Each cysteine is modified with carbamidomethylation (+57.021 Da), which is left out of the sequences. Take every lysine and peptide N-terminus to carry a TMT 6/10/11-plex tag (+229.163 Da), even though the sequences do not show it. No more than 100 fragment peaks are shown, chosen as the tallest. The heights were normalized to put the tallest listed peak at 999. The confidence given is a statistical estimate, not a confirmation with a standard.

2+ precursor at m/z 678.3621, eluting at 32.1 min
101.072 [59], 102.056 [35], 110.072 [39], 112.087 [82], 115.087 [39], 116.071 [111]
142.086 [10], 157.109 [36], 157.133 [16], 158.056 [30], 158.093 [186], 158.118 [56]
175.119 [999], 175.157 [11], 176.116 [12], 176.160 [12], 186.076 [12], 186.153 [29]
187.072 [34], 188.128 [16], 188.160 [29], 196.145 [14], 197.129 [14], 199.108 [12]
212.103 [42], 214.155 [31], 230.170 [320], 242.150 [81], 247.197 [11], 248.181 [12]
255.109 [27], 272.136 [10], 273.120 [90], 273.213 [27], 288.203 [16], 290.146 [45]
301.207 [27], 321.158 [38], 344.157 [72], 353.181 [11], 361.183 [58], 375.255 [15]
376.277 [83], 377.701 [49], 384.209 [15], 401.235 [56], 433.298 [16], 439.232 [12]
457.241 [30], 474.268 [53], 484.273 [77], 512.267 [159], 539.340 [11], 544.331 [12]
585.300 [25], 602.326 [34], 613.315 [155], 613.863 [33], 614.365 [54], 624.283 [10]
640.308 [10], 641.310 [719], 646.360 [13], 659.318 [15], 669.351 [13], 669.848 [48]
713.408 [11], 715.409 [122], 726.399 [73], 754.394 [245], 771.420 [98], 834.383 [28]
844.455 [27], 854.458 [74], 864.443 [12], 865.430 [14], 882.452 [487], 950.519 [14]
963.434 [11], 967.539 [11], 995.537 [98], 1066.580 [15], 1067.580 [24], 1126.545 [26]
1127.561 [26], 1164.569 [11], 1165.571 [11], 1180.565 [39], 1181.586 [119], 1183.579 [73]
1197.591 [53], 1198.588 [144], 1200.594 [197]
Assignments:
ion	m/z
y1 +R	175.12
y2 +D	290.15
y3 +A	361.18
y4 +I	474.27
y5 +Q	602.33
y6 +L	715.41
y7 +E	844.46
b2 +D[-18.0106]G	384.21
b3 +Q	512.27
b4 +E	641.31
b5 +L	754.39
b6 +Q	882.45
b7 +I	995.54
b8 +A	1066.58
y1-H2O	157.11
y1-NH3	158.09
y2-H2O	272.14
y2-NH3	273.12
y3-NH3	344.16
y4-NH3	457.24
y5-NH3	585.30
b4-NH3	624.28
b6-H2O	864.44
b6-NH3	865.43
b9-NH3	1164.57
a3	484.27
a4	613.32
a5	726.40
a6	854.46
a7	967.54
prec-H2O^2+	669.35
prec-NH3^2+	669.85
internal AD	187.07
internal LQ-CO	214.16
internal LQ	242.15
Imm-Q	101.07
Imm-E	102.06
Imm-R-NH3	112.09
tag ion	230.17
b9-NH3 13C	1165.57
Interpretation: D[-18.0106]GQELQIADR
Match probability: 0.90
Mods: dehydration on D1 | Molecular formula: C54[13C]4H95N16[15N]O20 | Monoisotopic mass: 1354.7044 Da | Precursor mass error: +3.9 ppm | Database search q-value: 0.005 | Species: Mus musculus | Order not shown by the fragments: D1-G2

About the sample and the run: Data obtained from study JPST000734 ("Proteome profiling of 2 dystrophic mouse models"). Organism: Mus musculus. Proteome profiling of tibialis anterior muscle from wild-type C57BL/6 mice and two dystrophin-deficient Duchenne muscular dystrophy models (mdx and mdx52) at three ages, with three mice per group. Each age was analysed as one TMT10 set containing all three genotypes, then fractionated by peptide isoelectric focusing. Sample details: strain: C57BL/6 background; material: tibialis anterior muscle; health: mixed: healthy and Duchenne muscular dystrophy models; time: 16 weeks of age; multiplexed genotypes: wild type, mdx, mdx52 (3 mice each); fraction: IEF fraction 38. Digestion of the proteins employed trypsin. Precursors were fragmented using HCD; instrument: Q Exactive.